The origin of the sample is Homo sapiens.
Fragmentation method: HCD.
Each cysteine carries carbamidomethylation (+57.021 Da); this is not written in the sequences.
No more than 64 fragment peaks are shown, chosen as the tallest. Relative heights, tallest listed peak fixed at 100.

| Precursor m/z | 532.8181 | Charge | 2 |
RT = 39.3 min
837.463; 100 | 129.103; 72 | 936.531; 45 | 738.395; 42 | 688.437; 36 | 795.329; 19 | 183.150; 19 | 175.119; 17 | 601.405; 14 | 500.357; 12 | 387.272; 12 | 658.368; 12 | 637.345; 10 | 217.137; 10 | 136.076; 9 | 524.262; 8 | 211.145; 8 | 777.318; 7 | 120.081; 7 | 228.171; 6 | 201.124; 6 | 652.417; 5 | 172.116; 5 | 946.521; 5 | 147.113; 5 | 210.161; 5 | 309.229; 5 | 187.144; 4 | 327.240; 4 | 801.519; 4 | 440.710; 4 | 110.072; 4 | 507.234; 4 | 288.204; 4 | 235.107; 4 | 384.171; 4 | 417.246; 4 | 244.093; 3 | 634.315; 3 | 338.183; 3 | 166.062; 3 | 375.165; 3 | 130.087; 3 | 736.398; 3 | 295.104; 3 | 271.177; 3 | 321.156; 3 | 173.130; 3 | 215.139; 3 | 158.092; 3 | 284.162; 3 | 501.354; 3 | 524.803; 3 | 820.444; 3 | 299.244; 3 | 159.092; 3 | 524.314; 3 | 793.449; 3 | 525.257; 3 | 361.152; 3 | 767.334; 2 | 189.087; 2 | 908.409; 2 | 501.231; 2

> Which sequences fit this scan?
KVVTLWYR, probability 99%

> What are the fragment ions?
136.08 immonium Y
158.09 y1-NH3
159.09 immonium W
173.13 int(VT-CO)
175.12 y1
187.14 int(TL-CO)
201.12 int(VT)
210.16 b2-H2O
211.15 b2-NH3
215.14 int(TL)
228.17 b2
299.24 a3
309.23 b3-H2O
321.16 y2-NH3
327.24 b3
338.18 y2
507.23 y3-NH3
524.26 y3
637.35 y4
738.40 y5
820.44 y6-NH3
837.46 y6
936.53 y7

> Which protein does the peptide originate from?
Cyclin-dependent kinase 10 (CDK10, Q15131), residues 198 to 205.

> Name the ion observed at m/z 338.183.
m/z 338.183, ion y2, the last 2 residues (YR), charge 1+.

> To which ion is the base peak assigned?
That peak, m/z 837.463, is y6: the last 6 residues (VTLWYR), charge 1+.

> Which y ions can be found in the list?
y1, y2, y3, y4, y5, y6 and y7.